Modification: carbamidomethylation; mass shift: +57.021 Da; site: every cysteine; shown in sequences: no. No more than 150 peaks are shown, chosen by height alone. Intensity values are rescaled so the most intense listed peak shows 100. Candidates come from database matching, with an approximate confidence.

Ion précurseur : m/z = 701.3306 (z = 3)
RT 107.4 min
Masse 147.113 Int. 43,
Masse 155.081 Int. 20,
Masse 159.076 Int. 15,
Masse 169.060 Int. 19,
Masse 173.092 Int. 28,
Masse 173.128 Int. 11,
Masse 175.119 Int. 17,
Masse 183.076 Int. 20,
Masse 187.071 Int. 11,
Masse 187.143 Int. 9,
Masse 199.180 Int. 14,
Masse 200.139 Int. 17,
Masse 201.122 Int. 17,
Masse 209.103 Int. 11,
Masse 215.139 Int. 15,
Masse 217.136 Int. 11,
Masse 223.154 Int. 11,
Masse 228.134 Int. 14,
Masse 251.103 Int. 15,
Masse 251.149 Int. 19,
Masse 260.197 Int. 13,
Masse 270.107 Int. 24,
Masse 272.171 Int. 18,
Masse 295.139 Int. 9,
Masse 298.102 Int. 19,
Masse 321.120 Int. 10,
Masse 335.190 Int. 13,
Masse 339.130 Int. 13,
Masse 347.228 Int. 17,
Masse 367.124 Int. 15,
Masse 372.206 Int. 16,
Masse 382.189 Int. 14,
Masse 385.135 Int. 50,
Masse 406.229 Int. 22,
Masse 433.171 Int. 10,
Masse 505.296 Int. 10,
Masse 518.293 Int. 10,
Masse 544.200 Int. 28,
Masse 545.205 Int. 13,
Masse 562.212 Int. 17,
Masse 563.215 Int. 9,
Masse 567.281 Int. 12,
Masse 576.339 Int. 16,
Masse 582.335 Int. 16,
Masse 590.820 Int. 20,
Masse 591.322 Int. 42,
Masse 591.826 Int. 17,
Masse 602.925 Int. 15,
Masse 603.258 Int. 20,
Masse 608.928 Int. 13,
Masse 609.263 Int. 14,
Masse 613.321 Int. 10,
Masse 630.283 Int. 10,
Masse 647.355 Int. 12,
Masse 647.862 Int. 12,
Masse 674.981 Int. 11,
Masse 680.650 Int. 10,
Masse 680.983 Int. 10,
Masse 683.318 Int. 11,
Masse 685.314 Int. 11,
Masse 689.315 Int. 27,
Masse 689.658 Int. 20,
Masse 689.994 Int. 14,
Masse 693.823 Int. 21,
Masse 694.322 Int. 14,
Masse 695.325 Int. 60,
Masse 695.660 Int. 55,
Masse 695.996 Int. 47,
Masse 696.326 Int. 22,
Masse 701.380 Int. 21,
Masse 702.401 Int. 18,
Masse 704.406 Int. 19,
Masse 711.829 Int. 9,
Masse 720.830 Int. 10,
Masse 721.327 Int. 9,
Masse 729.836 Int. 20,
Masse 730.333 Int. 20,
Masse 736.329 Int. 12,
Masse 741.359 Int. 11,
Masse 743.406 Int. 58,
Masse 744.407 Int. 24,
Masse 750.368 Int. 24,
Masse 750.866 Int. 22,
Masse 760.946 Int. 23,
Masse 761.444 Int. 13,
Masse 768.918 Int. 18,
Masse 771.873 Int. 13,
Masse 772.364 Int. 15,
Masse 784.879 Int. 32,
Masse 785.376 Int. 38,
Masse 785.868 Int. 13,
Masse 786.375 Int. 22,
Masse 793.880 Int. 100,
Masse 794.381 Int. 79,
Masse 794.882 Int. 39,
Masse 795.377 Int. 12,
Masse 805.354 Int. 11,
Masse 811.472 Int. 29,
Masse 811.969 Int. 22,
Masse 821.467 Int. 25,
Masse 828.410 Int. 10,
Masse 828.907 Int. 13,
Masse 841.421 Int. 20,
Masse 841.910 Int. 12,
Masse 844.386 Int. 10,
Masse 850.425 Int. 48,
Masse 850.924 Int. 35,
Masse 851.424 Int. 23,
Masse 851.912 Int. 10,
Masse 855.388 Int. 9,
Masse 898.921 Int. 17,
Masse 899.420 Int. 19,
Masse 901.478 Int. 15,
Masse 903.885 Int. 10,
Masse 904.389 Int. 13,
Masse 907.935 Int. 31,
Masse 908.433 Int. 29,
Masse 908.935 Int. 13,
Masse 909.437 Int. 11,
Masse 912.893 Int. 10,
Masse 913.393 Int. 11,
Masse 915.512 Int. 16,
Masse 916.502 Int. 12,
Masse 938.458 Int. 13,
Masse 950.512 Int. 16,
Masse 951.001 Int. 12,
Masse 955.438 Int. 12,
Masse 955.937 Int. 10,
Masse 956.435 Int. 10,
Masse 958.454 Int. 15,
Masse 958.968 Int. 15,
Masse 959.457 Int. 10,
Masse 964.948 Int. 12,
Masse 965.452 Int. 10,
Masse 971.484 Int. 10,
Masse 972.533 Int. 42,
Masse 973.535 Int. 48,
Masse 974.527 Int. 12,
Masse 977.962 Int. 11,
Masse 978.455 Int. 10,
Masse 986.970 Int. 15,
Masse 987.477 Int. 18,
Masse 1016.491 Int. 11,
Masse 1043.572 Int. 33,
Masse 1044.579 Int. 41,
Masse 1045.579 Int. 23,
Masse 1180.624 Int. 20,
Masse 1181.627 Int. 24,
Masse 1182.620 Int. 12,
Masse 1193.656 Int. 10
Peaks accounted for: [(147.11, "y1+"), (260.20, "y2+"), (347.23, "y3+"), (693.82, "y12++"), (750.37, "y13++"), (793.88, "y14++"), (850.43, "y15++"), (907.94, "y16++"), (958.45, "y17++"), (986.97, "y18++"), (187.07, "b2+"), (603.26, "b6+"), (685.31, "y12-NH3++"), (741.36, "y13-H2O++"), (784.88, "y14-H2O++"), (841.42, "y15-H2O++"), (841.91, "y15-NH3++"), (977.96, "y18-H2O++"), (169.06, "b2-H2O+"), (270.11, "b3-H2O+"), (385.14, "b4-H2O+"), (912.89, "b17-H2O++"), (159.08, "a2+"), (695.33, "precursor-H2O+++"), (694.32, "y12++ isotope"), (695.66, "precursor-H2O+++ isotope"), (696.00, "precursor-H2O+++ 2nd isotope"), (696.33, "precursor-H2O+++ 3rd isotope"), (750.87, "y13++ isotope"), (785.38, "y14-H2O++ isotope"), (794.38, "y14++ isotope"), (794.88, "y14++ 2nd isotope"), (795.38, "y14++ 3rd isotope"), (850.92, "y15++ isotope"), (851.42, "y15++ 2nd isotope"), (908.43, "y16++ isotope"), (908.94, "y16++ 2nd isotope"), (909.44, "y16++ 3rd isotope"), (913.39, "b17-H2O++ isotope"), (978.46, "y18-H2O++ isotope"), (987.48, "y18++ isotope")]
Top candidate: EGTDLSIITYGAMVHESLK with a calcium ion in place of two protons (+37.947 Da) (unlocalised)
Reliability: 0.90
Protein: Pyruvate dehydrogenase (E1 subunit beta) (BATR1942_05065, A0ABN3ZBK5); Residues: 201-219; Organism: Bacillus atrophaeus

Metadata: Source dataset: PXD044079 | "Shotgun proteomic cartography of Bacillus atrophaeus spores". The origin of the sample is Bacillus atrophaeus ATCC 9372. Sample details: strain: ATCC 9372; material: spores; extract: SDS-PAGE single band, trypsin digest. The proteins had been digested by trypsin. Which instrument? Q Exactive HF.